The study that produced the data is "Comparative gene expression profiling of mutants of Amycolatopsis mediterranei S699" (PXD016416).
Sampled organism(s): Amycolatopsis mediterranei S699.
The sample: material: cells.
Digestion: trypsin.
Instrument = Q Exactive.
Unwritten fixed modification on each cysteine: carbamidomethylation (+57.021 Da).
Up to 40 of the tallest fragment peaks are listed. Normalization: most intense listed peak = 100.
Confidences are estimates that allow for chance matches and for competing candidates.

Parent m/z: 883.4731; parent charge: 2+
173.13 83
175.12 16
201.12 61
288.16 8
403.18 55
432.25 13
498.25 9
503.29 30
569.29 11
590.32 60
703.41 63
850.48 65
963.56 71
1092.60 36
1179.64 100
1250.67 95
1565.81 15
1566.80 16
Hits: {"TVSDIASELFLSAGTVR": "99%"}
Calculated mass: 1764.9258 Da
Explained intensity: 98%
Source protein: Two-component system response regulator (RAM_35330, A0A9R0UC44)
Location: 157-173
Organism: Amycolatopsis mediterranei
Residues the ladder does not order: T1-V2, G14-V16
Marked peaks: 175.12 y1 +R, 432.25 y4 +GTV, 503.29 y5 +A, 590.32 y6 +S, 703.41 y7 +L, 850.48 y8 +F, 963.56 y9 +L, 1092.60 y10 +E, 1179.64 y11 +S, 1250.67 y12 +A, 1565.81 y15 +SDI, 201.12 b2 +TV, 288.16 b3 +S, 403.18 b4 +D, 498.25 b5-H2O, 569.29 b6-H2O, 173.13 a2